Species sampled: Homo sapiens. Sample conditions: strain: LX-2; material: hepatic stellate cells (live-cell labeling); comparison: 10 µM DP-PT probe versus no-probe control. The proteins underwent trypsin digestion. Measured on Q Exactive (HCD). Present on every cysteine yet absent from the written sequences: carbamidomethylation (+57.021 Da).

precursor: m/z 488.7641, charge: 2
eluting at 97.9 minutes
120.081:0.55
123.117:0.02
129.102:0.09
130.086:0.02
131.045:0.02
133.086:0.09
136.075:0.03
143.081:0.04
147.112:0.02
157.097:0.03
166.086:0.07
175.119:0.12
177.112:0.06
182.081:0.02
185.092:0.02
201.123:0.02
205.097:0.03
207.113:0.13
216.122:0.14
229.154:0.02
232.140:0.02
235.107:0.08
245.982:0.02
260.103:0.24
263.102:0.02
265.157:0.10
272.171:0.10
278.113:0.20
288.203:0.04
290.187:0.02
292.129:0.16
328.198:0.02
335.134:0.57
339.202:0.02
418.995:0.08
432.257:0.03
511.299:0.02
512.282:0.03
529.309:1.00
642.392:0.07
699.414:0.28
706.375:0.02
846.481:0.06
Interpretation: [+43.0058]-SFGLPSIGR
P(correct): 90%
Lower-ranked matches: none found
Modifications: carbamylation on the N-terminus; Mass error: -0.1 ppm; Share of listed intensity explained: 72%; Bonds covered: 7 of 8; Residues whose order the peaks leave open: S6-I7
Fragment assignments: imm(F) 120.081, b1 131.045, int. PS-CO 157.097, y1 175.119, int. PS 185.092, int. SI 201.123, int. FG 205.097, y2 232.140, b2-H2O 260.103, y5^2 265.157, b2 278.113, y3-NH3 328.198, b3 335.134, y4 432.257, y5-H2O 511.299, y5-NH3 512.282, y5 529.309, y6 642.392, y7 699.414, y8 846.481